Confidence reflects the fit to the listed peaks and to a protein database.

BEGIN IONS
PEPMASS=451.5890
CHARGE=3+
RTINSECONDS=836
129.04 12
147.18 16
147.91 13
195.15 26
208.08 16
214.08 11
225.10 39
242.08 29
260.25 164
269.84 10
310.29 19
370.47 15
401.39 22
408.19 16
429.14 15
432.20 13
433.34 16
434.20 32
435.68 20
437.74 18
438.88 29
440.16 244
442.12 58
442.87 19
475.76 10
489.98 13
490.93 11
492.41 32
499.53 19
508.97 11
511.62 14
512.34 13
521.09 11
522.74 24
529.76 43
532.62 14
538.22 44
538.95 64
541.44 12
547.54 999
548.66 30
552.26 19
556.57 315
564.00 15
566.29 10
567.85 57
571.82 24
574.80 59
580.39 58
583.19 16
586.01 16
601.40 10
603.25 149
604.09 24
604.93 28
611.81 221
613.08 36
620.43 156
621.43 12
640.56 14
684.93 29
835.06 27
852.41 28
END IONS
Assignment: IQQLTEKHDIK
Estimated probability: 99%
Calculated monoisotopic mass: 1351.7460 Da; Precursor error: -0.6 ppm; Share of listed intensity explained: 55%; Backbone bonds with an ion: 5 of 10; Measured neutral mass: 1351.745 Da; Order taken from the database: T5-D9, I10-K11
Ion assignments: 260.25: y2, 435.68: y7 2+, 492.41: y8 2+, 556.57: y9 2+, 620.43: y10 2+, 547.54: b9 2+, 225.10: b2-NH3, 611.81: y10-NH3 2+ or y10-H2O 2+

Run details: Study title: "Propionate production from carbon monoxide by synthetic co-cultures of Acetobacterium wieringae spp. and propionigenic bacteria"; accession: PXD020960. Species in the dataset: Acetobacterium wieringae and Anaerotignum neopropionicum DSM 3847. Sample details: strain: Acetobacterium wieringae strain JM + Anaerotignum neopropionicum DSM 3847; material: cell pellet; treatment: carbon monoxide with 20 mM acetate; medium: basal medium with 1 mM formate, 0.1 g/L yeast extract, 20 mM acetate, CO/N2/CO2 (50:30:20) headspace; time: day 15; extract: SDS lysate, in-gel trypsin digest; fraction: gel slice 3. The sample was digested using trypsin. Spectra were acquired by CID fragmentation; the instrument was LTQ Orbitrap. Fragment m/z values are accurate only to about 0.5.